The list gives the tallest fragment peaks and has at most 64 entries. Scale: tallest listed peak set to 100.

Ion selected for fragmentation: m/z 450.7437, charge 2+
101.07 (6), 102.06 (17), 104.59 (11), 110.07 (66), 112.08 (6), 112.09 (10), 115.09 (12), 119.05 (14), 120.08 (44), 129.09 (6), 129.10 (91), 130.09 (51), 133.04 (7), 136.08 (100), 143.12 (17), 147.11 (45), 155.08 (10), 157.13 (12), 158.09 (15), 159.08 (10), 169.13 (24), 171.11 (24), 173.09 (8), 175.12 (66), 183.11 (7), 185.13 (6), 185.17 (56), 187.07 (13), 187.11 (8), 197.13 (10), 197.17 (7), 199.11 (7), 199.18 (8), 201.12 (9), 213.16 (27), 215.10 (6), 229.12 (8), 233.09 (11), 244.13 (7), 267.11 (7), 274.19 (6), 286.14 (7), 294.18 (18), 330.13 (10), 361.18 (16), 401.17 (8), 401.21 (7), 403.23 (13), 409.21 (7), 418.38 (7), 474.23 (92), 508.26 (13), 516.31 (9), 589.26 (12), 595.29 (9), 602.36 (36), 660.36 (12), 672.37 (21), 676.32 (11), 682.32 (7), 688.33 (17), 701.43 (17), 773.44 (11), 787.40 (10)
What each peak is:
y1+ +R: 175.12
y4+ +PSD: 474.23
y5+ +D: 589.26
y6+ +V: 688.33
y7++ +L: 401.21
b2+ +VL: 213.16
y1-NH3+: 158.09
a2+: 185.17
imm(R-NH3): 112.09
Call: VLVDPSDR
Chance of being right: 99%
Mods: none; Molecular formula: C38H65N11O14; Theoretical neutral mass: 899.4712 Da; Matched intensity: 24%; Cleavages seen: 5 of 7; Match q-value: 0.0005; Protein match: Chlorophyll synthesis pathway protein BchC (L490_0932, A0ABR4RH52); Position in protein: 86-93; Protein's organism: Bordetella bronchiseptica; Measured neutral mass: 899.473 Da

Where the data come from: The biological material was derived from Bordetella bronchiseptica. Conditions of this sample: material: cells; medium: Stainer-Scholte medium. Digestion: trypsin. Spectra were acquired on Q Exactive.